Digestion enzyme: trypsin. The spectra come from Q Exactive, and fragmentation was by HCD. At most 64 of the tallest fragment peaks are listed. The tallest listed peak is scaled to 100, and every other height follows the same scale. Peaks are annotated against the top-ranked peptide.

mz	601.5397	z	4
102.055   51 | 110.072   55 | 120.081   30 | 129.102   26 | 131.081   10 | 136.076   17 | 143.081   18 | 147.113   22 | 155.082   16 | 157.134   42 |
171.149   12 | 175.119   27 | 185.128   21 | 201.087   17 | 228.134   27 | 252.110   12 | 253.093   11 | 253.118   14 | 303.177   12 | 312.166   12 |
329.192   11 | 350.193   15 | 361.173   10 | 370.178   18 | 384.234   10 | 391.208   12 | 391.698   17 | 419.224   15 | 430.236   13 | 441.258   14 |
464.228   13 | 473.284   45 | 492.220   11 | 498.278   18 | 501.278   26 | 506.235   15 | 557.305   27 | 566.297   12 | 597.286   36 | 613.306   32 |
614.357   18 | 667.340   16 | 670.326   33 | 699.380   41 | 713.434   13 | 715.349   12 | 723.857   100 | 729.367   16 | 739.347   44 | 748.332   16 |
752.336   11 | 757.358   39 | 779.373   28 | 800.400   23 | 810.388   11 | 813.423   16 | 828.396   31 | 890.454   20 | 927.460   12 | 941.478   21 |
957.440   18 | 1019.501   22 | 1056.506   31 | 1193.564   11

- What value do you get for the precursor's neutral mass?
  That works out to 2402.130 Da: (m/z − 1.00728) × 4.

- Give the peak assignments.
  {"y1 +R": 175.119, "y2 +Q": 303.177, "y4 +GL": 473.284, "y6 +PE": 699.380, "y6(2+)": 350.193, "y7 +N": 813.423, "y8 +Q": 941.478, "y9 +D": 1056.506, "y10 +H": 1193.564, "y10(2+)": 597.286, "y13(2+) +PGV": 723.857, "b4": 384.234, "b5 +G": 441.258, "b6 +G": 498.278, "b7 +D": 613.306, "b8 +G": 670.326, "b9 +S": 757.358, "b10 +A": 828.396, "b11 +E": 957.440, "y13-NH3(2+)": 715.349, "y14-H2O(2+)": 779.373, "b9-H2O": 739.347, "b9-H2O(2+)": 370.178, "b10-H2O": 810.388, "a9": 729.367, "a10": 800.400, "internal PG": 155.082, "internal AE": 201.087, "internal GLG": 228.134, "internal HD": 253.093, "internal PGVH": 391.208, "internal PGVHD": 506.235, "immonium E": 102.055, "immonium H": 110.072}

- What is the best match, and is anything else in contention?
  RGLGGGDGSAEPGVHDQNPEGLQR
Match confidence: 99%